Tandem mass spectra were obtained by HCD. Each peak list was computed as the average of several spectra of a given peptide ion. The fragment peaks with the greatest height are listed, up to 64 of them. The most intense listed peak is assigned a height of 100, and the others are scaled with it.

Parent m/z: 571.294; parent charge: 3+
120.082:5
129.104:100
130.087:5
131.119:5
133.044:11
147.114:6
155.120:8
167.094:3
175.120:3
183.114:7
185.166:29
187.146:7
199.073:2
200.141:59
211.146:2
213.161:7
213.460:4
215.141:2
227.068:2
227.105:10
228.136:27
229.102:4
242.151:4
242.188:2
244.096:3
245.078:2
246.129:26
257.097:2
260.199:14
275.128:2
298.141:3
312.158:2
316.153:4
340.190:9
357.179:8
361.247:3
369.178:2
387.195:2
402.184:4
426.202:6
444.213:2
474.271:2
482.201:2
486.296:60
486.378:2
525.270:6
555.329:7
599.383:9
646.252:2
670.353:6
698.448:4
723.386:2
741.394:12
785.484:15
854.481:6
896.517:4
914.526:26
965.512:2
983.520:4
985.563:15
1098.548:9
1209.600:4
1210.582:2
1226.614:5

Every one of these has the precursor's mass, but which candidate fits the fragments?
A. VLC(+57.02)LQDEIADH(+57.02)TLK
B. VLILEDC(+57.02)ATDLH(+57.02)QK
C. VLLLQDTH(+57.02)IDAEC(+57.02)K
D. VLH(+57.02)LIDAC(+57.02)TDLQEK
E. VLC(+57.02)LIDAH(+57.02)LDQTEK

Option: A; peptide: VLC(+57.02)LQDEIADH(+57.02)TLK. Count of matched b and y ions: 11 for A, 2 for B, 2 for C, 2 for D and 4 for E.

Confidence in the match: 0.98
Marked peaks:
- 129.104: y1-H2O+
- 130.087: y1-NH3+
- 133.044: C(cam) immonium
- 147.114: y1+
- 185.166: a2+
- 213.161: b2+
- 242.188: y2-H2O+
- 260.199: y2+
- 361.247: y3+
- 555.329: y4+
- 670.353: y5+
- 723.386: y6-H2O+
- 741.394: y6+
- 854.481: y7+
- 965.512: y8-H2O+
- 983.520: y8+
- 1098.548: y9+
- 1226.614: y10+